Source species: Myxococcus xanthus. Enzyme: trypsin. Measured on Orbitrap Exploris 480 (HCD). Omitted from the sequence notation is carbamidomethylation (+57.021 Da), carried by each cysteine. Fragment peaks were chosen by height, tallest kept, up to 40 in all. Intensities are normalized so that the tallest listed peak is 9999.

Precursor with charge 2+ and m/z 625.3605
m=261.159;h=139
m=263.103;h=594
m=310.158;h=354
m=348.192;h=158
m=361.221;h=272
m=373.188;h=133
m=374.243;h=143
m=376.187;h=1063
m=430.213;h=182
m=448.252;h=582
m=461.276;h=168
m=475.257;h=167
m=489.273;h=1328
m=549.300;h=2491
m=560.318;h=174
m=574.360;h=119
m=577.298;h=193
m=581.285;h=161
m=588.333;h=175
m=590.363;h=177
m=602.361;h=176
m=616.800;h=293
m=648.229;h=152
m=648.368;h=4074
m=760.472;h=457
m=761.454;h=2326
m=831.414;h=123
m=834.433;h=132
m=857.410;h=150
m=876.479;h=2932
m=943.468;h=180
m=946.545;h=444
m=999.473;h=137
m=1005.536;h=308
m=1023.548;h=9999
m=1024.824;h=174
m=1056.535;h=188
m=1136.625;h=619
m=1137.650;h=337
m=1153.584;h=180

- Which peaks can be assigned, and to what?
  361.221 y3 +SVR, 448.252 y4 +S, 549.300 y5 +T, 648.368 y6 +V, 761.454 y7 +I, 876.479 y8 +D, 1023.548 y9 +F, 1136.625 y10 +I, 374.243 b3 +IIF, 489.273 b4 +D, 602.361 b5 +I, 1005.536 y9-18, 461.276 a4, 574.360 a5, 261.159 int(IF), 263.103 int(FD), 376.187 int(IFD), 475.257 int(FDIV)

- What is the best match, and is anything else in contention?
  IIFDIVTSSVR
ID confidence: 0.99

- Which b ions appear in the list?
  b3, b4 and b5.

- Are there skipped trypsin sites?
  None present.